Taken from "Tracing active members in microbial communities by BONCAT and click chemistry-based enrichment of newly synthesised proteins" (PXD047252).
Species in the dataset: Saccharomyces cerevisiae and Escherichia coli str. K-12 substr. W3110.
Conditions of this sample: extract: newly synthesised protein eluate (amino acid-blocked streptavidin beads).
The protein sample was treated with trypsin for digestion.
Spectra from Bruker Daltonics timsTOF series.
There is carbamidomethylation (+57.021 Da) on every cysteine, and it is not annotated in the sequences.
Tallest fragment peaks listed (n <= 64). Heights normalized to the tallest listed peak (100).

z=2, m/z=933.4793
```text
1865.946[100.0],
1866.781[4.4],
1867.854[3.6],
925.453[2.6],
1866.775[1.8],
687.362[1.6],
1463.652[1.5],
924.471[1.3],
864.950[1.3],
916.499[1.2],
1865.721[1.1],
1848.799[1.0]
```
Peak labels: 687.36 y7 | 864.95 y17(2+) | 924.47 prec-H2O(2+) | 1865.95 prec
Ranking:
1. HGLEQTIADTLGPGGIMR (about even, 60%)
2. another sequence or form (about even, 40%)
Measured neutral mass: 1864.944 Da